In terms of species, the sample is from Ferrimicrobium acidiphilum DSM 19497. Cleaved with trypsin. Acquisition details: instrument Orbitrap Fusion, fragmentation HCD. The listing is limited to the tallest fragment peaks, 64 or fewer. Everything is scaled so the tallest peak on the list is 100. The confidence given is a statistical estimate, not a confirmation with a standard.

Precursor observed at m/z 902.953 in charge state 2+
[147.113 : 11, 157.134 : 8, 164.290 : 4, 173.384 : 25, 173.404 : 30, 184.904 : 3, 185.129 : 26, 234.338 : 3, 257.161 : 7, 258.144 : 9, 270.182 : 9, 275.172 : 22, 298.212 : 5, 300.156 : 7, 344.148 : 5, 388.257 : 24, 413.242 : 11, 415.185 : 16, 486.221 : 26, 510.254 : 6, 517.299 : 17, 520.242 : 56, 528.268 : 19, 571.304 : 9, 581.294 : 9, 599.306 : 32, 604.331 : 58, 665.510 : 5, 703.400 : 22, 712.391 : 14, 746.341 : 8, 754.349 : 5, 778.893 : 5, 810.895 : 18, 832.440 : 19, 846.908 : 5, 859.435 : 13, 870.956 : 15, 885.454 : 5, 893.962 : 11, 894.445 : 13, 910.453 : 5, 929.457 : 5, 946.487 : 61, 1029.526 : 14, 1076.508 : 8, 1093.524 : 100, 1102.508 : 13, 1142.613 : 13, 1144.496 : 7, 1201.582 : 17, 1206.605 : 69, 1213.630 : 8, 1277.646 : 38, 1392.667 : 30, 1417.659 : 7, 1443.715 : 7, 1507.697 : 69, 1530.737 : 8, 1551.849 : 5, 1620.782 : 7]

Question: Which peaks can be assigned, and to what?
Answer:
1093.524	y9
1206.605	y10
1507.697	y13
946.487	y8
604.331	y5
1277.646	y11
599.306	b6
1392.667	y12
185.129	b2
388.257	y3
703.400	y6
275.172	y2
832.440	y7
528.268	b5
810.895	y14++
1201.582	b11
517.299	y4
415.185	internal AIDD
870.956	prec-CH4SO++
1029.526	y9-CH4SO
712.391	b7
1102.508	b10
894.445	prec-NH3++
1142.613	y10-CH4SO
413.242	b4
147.113	y1
258.144	y2-NH3
581.294	b6-H2O
157.134	a2
1530.737	b14
1620.782	y14
257.161	y2-H2O
1417.659	b13
300.156	internal AID
510.254	b5-H2O
344.148	internal IDD
754.349	y13++
929.457	y8-NH3
298.212	b3
778.893	y14-CH4SO++

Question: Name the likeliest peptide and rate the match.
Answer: LAIDDALM[Oxidation]NEVSEIQK
Probability correct: 0.99
Alternative assignments: none

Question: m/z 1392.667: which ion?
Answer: m/z 1392.667 corresponds to y12, i.e. the last 12 residues (DALMNEVSEIQK), charge 1+.

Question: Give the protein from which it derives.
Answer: Signal recognition particle protein (ffh, A0A0D8FVN2), residues 192 to 207.

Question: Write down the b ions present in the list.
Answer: b2, b3, b4, b5, b6, b7, b10, b11, b13 and b14.

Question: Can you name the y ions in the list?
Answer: y1, y2, y3, y4, y5, y6, y7, y8, y9, y10, y11, y12, y13 and y14.